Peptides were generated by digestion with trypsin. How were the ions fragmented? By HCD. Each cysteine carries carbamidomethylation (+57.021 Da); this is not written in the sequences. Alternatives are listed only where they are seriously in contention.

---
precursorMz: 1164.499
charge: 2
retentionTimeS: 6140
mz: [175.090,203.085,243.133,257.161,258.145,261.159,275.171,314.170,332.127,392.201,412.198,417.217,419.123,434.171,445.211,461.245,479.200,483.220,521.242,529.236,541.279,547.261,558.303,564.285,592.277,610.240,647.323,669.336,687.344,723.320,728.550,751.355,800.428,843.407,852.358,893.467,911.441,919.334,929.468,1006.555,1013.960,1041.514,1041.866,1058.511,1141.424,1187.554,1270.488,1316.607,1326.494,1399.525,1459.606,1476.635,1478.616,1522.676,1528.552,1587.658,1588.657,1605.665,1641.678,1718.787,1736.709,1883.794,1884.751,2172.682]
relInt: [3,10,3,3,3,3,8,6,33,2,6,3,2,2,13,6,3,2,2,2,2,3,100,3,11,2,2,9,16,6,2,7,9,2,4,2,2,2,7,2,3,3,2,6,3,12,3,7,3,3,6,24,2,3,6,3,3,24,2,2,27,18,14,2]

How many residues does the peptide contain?
A total of 18 residues.

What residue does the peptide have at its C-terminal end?
K, that is, lysine.

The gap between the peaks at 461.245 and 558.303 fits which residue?
A difference of 97.058 is observed; it matches proline (P), residue mass 97.053.

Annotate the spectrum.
{"y4": 558.303, "b3": 332.127, "y13": 1736.709, "y12": 1605.665, "y11": 1476.635, "y14": 1883.794, "y5": 687.344, "b4": 445.211, "y9": 1187.554, "b5": 592.277, "b2": 203.085, "y6": 800.428, "y5-H2O": 669.336, "y2": 275.171, "y7": 929.468, "y10": 1316.607, "y3": 461.245, "b12": 1528.552, "y11-NH3": 1459.606, "internal PWQ": 412.198, "internal AEL": 314.170, "y8": 1058.511, "b6": 723.320, "b7": 852.358, "y12-NH3": 1588.657, "a4": 417.217, "y2-NH3": 258.145, "a5": 564.285, "y12-H2O": 1587.658, "a2": 175.090, "b10": 1270.488, "b9": 1141.424, "y2-H2O": 257.161, "internal EL": 243.133, "b11": 1399.525, "internal LF": 261.159, "y4-NH3": 541.279, "internal LFM": 392.201, "internal ECE": 419.123, "internal ELFM": 521.242}

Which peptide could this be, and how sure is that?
{"MAELFMECEEEELEPWQK": 0.99}

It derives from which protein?
Zinc finger protein 280C (ZNF280C, Q8ND82), residues 15 to 32; number of other genes with the same peptide: 1.

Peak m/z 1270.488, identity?
The signal at m/z 1270.488 is annotated b10: the first 10 residues (MAELFMECEE), charge 1+.